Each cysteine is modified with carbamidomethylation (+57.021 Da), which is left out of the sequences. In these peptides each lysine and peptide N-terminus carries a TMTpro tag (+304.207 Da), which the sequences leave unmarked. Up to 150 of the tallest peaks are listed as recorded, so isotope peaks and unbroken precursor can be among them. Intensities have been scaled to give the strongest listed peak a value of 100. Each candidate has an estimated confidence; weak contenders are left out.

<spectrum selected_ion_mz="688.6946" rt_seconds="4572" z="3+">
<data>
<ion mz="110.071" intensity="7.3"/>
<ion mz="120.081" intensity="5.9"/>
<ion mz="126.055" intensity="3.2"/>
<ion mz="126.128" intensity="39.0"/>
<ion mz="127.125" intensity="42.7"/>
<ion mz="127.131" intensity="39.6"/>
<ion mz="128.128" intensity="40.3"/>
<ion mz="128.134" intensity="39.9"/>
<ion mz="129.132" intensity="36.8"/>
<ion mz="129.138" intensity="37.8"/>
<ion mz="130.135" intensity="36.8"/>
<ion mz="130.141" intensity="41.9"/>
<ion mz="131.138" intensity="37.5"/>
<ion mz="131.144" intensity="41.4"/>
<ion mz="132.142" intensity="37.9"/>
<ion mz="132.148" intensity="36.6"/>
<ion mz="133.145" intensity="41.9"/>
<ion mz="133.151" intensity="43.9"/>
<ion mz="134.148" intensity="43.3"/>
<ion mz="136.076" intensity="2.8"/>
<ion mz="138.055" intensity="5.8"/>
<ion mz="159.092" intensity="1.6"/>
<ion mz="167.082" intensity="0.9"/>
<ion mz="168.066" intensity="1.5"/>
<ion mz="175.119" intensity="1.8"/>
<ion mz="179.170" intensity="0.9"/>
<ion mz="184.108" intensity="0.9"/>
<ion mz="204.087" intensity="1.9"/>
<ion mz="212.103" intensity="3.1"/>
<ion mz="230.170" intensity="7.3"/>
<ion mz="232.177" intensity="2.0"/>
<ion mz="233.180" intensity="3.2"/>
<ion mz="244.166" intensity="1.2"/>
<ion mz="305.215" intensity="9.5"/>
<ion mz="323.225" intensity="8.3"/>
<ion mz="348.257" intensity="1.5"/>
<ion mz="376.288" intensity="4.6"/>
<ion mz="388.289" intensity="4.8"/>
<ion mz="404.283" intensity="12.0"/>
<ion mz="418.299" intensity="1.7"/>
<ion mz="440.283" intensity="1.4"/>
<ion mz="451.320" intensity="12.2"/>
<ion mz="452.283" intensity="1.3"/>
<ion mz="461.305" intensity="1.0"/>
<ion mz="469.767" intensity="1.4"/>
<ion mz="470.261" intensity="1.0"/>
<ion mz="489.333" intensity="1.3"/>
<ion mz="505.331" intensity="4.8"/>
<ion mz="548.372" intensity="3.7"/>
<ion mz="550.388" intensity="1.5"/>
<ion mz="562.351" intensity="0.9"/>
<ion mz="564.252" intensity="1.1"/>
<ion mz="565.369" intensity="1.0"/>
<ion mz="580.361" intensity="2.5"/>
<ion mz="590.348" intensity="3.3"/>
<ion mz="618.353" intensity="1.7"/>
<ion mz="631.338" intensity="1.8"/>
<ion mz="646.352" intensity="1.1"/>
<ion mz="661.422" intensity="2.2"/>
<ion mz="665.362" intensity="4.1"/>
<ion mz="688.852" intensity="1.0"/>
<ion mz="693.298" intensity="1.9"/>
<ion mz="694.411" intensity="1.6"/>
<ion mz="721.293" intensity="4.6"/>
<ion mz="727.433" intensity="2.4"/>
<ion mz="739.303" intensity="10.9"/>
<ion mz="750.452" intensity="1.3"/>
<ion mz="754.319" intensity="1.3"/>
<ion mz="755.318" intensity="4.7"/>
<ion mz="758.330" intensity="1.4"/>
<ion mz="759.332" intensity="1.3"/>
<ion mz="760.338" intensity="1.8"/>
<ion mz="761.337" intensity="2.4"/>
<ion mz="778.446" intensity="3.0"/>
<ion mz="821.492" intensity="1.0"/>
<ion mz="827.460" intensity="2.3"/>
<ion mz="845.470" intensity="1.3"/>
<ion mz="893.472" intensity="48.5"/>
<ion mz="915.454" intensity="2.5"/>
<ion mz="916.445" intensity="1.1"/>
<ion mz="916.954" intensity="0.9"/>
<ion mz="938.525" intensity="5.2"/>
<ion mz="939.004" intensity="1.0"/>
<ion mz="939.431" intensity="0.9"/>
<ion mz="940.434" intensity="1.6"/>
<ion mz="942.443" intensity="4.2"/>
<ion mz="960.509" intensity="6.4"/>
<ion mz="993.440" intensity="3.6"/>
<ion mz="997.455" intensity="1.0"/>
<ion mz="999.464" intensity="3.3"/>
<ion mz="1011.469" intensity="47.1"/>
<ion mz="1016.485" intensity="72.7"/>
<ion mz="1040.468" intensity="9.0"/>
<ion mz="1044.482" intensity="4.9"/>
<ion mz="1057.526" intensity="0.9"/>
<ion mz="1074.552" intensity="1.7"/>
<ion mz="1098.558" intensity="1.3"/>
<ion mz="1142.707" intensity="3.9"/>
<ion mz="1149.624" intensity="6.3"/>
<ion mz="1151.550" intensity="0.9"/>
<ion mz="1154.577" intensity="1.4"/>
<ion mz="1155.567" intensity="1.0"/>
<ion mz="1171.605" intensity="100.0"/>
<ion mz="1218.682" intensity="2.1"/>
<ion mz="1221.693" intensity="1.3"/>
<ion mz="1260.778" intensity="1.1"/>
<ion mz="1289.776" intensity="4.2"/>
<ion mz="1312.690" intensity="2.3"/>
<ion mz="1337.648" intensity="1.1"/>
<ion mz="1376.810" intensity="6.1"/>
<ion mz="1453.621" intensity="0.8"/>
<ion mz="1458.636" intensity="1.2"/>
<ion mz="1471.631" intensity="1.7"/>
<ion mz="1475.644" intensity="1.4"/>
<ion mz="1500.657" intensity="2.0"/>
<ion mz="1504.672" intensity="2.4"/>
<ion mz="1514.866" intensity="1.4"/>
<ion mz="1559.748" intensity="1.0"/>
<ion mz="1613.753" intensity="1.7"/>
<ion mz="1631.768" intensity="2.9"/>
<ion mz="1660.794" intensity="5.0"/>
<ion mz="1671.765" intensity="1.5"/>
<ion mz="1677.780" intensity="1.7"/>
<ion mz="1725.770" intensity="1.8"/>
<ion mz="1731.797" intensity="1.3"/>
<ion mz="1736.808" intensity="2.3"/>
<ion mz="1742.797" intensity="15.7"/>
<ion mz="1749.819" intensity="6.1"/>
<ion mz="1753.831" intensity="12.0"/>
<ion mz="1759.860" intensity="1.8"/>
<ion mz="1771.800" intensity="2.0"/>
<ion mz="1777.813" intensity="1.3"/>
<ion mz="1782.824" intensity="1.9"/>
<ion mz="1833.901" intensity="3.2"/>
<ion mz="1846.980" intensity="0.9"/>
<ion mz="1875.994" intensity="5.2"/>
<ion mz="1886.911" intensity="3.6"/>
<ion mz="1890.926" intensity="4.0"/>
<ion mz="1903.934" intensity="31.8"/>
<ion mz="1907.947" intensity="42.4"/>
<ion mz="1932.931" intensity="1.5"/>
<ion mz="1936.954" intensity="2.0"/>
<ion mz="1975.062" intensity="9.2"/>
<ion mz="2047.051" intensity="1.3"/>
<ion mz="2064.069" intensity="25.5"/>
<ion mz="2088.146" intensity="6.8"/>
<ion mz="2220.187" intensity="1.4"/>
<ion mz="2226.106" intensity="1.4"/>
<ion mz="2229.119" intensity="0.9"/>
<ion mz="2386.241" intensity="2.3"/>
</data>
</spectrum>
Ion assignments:
451.320: y1
580.361: y2
727.433: y3
938.525: y5
469.767: y5^2+
1149.624: y7
1559.748: y10
1660.794: y11
404.283: b1
505.331: b2
665.362: b3
778.446: b4
915.454: b5
1337.648: b9
1613.753: b11
562.351: y2-H2O
376.288: a1
750.452: a4
2064.069: parent
120.081: Imm-F
305.215: cleaved tag
126.128: reporter
127.125: reporter
127.131: reporter
128.128: reporter
128.134: reporter
129.132: reporter
129.138: reporter
130.135: reporter
130.141: reporter
131.138: reporter
131.144: reporter
132.142: reporter
132.148: reporter
133.145: reporter
133.151: reporter
134.148: reporter
Peptide candidates: {"VTCIDPNPNFEK + a sodium ion in place of a proton (+21.982 Da) (site open)": "40%"}
Precursor neutral mass: 2063.062 Da

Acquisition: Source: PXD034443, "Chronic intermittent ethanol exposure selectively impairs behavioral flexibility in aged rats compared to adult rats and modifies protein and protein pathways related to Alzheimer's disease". Source species: Rattus norvegicus. Proteins were proteolysed with trypsin. These spectra were measured on Q Exactive HF.